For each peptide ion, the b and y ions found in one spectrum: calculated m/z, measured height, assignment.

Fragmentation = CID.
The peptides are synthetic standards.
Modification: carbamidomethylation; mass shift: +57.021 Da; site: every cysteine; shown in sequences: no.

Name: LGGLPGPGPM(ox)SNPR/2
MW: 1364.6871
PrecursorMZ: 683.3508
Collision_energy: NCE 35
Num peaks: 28
228.134 2 b3
272.172 2 y2
341.218 3 b4
386.215 1 y3
436.208 6 y8 2+
438.271 1 b5
464.719 1 y9 2+
473.247 1 y4
495.293 2 b6
513.245 100 y10 2+
569.787 2 y11 2+
592.345 1 b7
598.298 1 y12 2+
620.282 1 y5
626.809 1 y13 2+
649.367 1 b8
717.335 2 y6
746.420 1 b9
774.356 1 y7
871.409 6 y8
893.455 1 b10
928.431 3 y9
980.487 1 b11
1025.483 25 y10
1094.530 1 b12
1138.567 1 y11
1191.583 1 b13
1195.589 1 y12

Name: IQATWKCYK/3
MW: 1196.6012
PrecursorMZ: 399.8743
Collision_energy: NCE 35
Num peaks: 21
147.113 1 y1
235.607 1 y3 2+
242.150 9 b2
299.655 1 y4 2+
310.176 1 y2
313.187 1 b3
392.694 2 y5 2+
414.235 1 b4
443.218 3 y6 2+
444.723 1 b7 2+
470.207 17 y3
478.737 100 y7 2+
526.255 2 b8 2+
542.766 39 y8 2+
598.302 1 y4
600.314 1 b5
728.409 1 b6
784.381 1 y5
885.429 1 y6
888.440 1 b7
956.466 1 y7

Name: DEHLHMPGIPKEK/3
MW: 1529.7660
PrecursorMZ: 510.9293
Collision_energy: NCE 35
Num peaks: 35
147.113 1 y1
245.077 2 b2
248.114 1 b4 2+
251.155 6 y4 2+
276.155 2 y2
307.697 1 y5 2+
316.643 7 b5 2+
336.208 1 y6 2+
382.136 40 b3
382.163 40 b6 2+
384.734 100 y7 2+
404.250 2 y3
430.690 5 b7 2+
450.255 20 y8 2+
459.200 21 b8 2+
495.220 7 b4
501.303 77 y4
515.742 4 b9 2+
518.784 4 y9 2+
564.269 1 b10 2+
575.326 7 y10 2+
614.387 4 y5
628.316 3 b11 2+
632.279 42 b5
643.856 22 y11 2+
671.409 10 y6
692.838 6 b12 2+
708.377 1 y12 2+
763.319 46 b6
768.461 51 y7
860.372 1 b7
899.502 2 y8
917.393 4 b8
1030.477 6 b9
1036.561 1 y9

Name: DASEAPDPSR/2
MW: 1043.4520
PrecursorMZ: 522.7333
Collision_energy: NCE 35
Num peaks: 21
175.119 1 y1
187.071 3 b2
262.151 1 y2
274.103 4 b3
286.145 2 y5 2+
321.664 1 y6 2+
359.204 14 y3
386.185 3 y7 2+
403.146 12 b4
429.701 27 y8 2+
465.220 3 y9 2+
474.183 52 b5
474.231 52 y4
571.236 100 b6
571.283 100 y5
642.321 44 y6
686.263 7 b7
771.363 17 y7
858.395 13 y8
870.348 1 b9
929.432 1 y9

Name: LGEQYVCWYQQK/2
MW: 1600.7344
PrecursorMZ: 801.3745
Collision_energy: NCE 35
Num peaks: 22
275.171 4 y2
300.155 5 b3
403.230 12 y3
428.214 7 b4
506.239 2 y7 2+
566.293 33 y4
591.277 14 b5
651.800 4 y9 2+
690.346 33 b6
716.322 7 y10 2+
744.832 4 y11 2+
752.373 29 y5
850.376 11 b7
912.403 100 y6
1011.472 51 y7
1036.456 16 b8
1174.535 34 y8
1199.519 19 b9
1302.594 4 y9
1327.578 11 b10
1455.636 12 b11
1488.658 1 y11

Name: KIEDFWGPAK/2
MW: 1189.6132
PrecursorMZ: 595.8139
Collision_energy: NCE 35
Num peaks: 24
218.150 1 y2
242.186 4 b2
315.203 8 y3
317.166 1 b5 2+
353.190 3 y6 2+
371.229 6 b3
372.224 20 y4
410.205 1 b6 2+
438.716 1 b7 2+
475.224 1 y8 2+
486.256 30 b4
487.243 6 b8 2+
522.761 1 b9 2+
531.766 3 y9 2+
558.303 14 y5
633.324 4 b5
705.372 55 y6
819.404 11 b6
820.399 34 y7
876.425 9 b7
949.441 100 y8
973.478 2 b8
1044.515 16 b9
1062.526 81 y9

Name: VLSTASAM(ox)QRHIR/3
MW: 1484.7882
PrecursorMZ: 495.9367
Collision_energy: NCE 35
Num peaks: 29
175.119 1 y1
213.135 8 y3 2+
213.160 8 b2
288.203 1 y2
291.185 1 y4 2+
300.192 1 b3
355.214 1 y5 2+
401.239 1 b4
425.262 3 y3
428.732 1 y6 2+
464.251 5 y7 2+
472.277 1 b5
507.767 4 y8 2+
531.274 1 b10 2+
543.285 7 y9 2+
559.309 1 b6
581.363 1 y4
593.809 7 y10 2+
599.803 1 b11 2+
630.346 1 b7
637.325 100 y11 2+
656.346 1 b12 2+
693.867 6 y12 2+
709.422 1 y5
777.381 1 b8
905.440 1 b9
927.494 1 y7
1014.526 1 y8
1085.563 1 y9

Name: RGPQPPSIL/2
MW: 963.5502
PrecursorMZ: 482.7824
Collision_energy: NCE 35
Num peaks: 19
214.130 1 b2
220.124 1 b4 2+
245.186 5 y2
268.651 1 b5 2+
311.183 1 b3
317.177 1 b6 2+
332.218 1 y3
360.693 2 b7 2+
417.235 100 b8 2+
429.271 2 y4
439.241 68 b4
526.324 64 y5
536.294 3 b5
633.347 1 b6
654.382 1 y6
720.379 9 b7
751.435 1 y7
808.456 1 y8
833.463 31 b8

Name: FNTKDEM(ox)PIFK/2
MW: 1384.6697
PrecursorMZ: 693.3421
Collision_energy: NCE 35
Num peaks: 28
262.119 16 b2
294.181 22 y2
326.180 2 y5 2+
363.166 9 b3
368.169 1 b6 2+
407.265 2 y3
441.687 1 b7 2+
448.215 1 y7 2+
490.213 2 b8 2+
491.261 6 b4
504.318 41 y4
512.263 11 y8 2+
546.755 7 b9 2+
562.786 50 y9 2+
606.288 23 b5
619.808 30 y10 2+
620.289 30 b10 2+
651.353 21 y5
735.331 17 b6
780.396 30 y6
882.366 30 b7
895.423 100 y7
979.419 1 b8
1023.518 27 y8
1092.503 27 b9
1124.566 26 y9
1238.609 2 y10
1239.571 16 b10

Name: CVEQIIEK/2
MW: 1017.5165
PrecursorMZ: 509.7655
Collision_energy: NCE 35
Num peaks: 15
147.113 1 y1
260.106 18 b2
276.155 12 y2
380.216 1 y6 2+
389.149 20 b3
389.239 20 y3
429.750 1 y7 2+
502.324 9 y4
517.208 2 b4
630.292 22 b5
630.382 22 y5
743.376 10 b6
759.425 100 y6
858.493 2 y7
872.418 8 b7